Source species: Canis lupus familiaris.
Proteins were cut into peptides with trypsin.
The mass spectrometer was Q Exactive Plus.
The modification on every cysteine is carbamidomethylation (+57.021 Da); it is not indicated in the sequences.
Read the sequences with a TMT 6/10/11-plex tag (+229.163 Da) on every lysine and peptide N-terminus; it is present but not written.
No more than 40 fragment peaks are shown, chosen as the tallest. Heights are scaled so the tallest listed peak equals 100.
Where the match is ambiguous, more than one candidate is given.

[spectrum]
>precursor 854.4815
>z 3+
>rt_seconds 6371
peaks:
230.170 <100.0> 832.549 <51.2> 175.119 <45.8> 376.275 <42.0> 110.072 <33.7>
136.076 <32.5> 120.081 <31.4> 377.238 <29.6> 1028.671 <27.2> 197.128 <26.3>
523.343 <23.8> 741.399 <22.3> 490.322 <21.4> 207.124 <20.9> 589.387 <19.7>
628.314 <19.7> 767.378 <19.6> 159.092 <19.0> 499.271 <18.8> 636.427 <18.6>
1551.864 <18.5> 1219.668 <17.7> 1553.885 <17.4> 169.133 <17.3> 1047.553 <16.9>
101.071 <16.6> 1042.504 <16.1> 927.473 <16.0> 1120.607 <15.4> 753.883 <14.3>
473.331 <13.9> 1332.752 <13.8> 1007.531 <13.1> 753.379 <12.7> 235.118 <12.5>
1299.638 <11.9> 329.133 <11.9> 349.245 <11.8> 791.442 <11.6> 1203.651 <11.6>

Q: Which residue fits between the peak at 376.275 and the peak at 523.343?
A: For a gap of 147.068, the match is phenylalanine (F), with residue mass 147.068.

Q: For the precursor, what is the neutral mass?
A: 2560.423 Da, the result of (m/z minus 1.00728) times 3.

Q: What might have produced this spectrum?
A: GPDELWN(+0.98)SLGPHPVPVIFK
ID confidence: 0.90

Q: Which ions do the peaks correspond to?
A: 110.072 imm. H, 120.081 imm. F, 159.092 imm. W, 169.133 internal PV-CO, 197.128 internal PV, 207.124 internal PH-CO, 230.170 whole tag, 235.118 internal PH, 376.275 y1, 499.271 b3, 523.343 y2, 628.314 b4, 636.427 y3, 741.399 b5, 767.378 b12++, 832.549 y5, 927.473 b6, 1028.671 y7, 1042.504 b7, 1299.638 b10

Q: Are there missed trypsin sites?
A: No missed cleavages.

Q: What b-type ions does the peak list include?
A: b3, b4, b5, b6, b7, b10 and b12.

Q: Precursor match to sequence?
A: Error +5.1 ppm vs. calculated m/z 854.4771.

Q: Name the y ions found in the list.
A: y1, y2, y3, y5 and y7.